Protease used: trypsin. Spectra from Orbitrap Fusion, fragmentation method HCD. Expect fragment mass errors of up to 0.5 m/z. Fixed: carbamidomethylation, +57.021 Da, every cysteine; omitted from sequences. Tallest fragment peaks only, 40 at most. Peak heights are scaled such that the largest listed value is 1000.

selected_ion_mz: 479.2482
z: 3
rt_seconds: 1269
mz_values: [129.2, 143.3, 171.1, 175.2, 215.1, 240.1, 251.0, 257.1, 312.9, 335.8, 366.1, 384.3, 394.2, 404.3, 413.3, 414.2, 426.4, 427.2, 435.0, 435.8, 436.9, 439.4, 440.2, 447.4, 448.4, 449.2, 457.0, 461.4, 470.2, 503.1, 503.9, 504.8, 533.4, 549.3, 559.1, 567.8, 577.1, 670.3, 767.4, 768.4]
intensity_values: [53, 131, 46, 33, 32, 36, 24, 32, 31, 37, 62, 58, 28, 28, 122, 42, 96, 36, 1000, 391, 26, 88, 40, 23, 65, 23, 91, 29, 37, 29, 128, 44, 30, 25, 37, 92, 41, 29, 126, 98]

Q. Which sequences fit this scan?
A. {"GLIEQQPHESAAR": "99%"}

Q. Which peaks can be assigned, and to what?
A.
y1: 175.2
y4: 404.3
y5: 533.4
y6: 670.3
y7: 767.4
y8²⁺: 448.4
b2: 171.1
b4: 413.3
y8-H2O²⁺: 439.4
y10-H2O²⁺: 567.8
a2: 143.3
b4 13C: 414.2

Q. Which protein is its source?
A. Monovalent cation:proton antiporter-2 (CPA2) family protein (KEC54_14630, A0AAX3W9E8), residues 609 to 621; the same sequence is also encoded elsewhere (other genes: 2).

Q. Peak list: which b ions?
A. b2 and b4.

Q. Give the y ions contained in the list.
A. y1, y4, y5, y6, y7 and y8.